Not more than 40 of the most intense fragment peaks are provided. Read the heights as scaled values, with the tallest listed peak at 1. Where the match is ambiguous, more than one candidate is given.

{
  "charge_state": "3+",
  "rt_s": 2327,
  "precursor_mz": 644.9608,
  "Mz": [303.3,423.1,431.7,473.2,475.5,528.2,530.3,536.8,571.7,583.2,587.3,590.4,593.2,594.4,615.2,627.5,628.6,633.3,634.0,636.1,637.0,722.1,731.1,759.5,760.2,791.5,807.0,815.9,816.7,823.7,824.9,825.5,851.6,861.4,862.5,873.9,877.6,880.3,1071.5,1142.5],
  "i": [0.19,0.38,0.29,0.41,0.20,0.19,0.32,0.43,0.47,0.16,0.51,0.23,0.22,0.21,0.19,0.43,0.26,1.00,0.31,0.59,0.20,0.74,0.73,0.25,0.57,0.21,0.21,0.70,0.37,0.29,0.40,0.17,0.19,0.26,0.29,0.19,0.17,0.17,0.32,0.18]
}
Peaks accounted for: 303.3: y3 +AGR | 475.5: y5 +TA | 590.4: y6 +D | 791.5: y8 +SN | 862.5: y9 +A | 594.4: y12^2 +DPI | 731.1: y15^2 +GES | 824.9: y17^2 +GM | 473.2: b5 | 530.3: b6 +G | 861.4: b9 +ESD | 1071.5: b11 +PI | 1142.5: b12 +A | 571.7: b12^2 | 615.2: b13^2 +S | 815.9: b17^2 | 851.6: b18^2 +A | 807.0: b17-H2O^2 | 880.3: b19^2 or y18-H2O^2
Sequence: GVQGMGESDPIASNDTAAGR
ID confidence: 99%
Competing matches: none in contention
Modified residues: none
Chemical formula: C76H125N25O32S
Calculated mass: 1931.8643 Da
Matched intensity: 43%
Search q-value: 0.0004
Order not shown by the fragments: G1-Q3, G4-M5, E7-S8, P10-I11, T16-A17, G19-R20

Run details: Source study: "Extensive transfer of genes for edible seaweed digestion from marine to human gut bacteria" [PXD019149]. Origin (species): Bacteroides thetaiotaomicron. Conditions of this sample: strain: 3731. The enzyme used for digestion was trypsin. Mass spectrometer LTQ Orbitrap Classic, fragmentation CID. Expect fragment mass errors of up to 0.5 m/z.